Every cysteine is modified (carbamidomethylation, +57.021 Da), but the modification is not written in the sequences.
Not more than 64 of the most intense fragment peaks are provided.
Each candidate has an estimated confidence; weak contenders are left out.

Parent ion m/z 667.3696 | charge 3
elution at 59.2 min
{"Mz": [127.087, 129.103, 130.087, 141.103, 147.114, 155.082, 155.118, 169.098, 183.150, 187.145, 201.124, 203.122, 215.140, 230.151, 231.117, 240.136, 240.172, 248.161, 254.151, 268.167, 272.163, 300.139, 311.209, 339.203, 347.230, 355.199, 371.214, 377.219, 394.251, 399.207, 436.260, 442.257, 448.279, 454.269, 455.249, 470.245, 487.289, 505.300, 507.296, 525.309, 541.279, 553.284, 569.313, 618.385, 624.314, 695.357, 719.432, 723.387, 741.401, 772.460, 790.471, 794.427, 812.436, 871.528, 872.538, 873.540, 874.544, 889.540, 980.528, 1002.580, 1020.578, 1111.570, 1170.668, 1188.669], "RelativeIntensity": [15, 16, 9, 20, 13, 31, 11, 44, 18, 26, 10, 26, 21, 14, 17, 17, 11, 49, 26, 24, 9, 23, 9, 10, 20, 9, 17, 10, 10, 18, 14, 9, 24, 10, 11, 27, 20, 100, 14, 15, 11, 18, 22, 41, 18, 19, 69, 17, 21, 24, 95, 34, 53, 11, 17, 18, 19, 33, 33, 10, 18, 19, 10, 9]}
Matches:
- GPIMAVTAAPAMVATLGTVTK (near certain, 99%)
Mods: none; Cleavages seen: 17 of 20
Explained peaks: a2 = 127.087, y1-H2O = 129.103, y1-NH3 = 130.087, int AP-CO = 141.103, y1 = 147.114, b2 = 155.082, int AP = 169.098, int TL-CO = 187.145, int VT = 201.124, int MV-CO = 203.122, int TL = 215.140, y2-H2O = 230.151, int MV = 231.117, int AAP = 240.136, a3 = 240.172, y2 = 248.161, int AVT-H2O = 254.151, b3 = 268.167, int AVT = 272.163, int PAM = 300.139, y3 = 347.230, a4 = 371.214, b4 = 399.207, y4 = 448.279, b5 = 470.245, y5-H2O = 487.289, y5 = 505.300, b6 = 569.313, y6 = 618.385, y7 = 719.432, b8-H2O = 723.387, b8 = 741.401, y8-H2O = 772.460, y8 = 790.471, b9-H2O = 794.427, b9 = 812.436, y9-H2O = 871.528, y9 = 889.540, b11 = 980.528, y10 = 1020.578, b12 = 1111.570, y12-H2O = 1170.668, y12 = 1188.669

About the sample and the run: The material is from Homo sapiens. Fragmentation = HCD.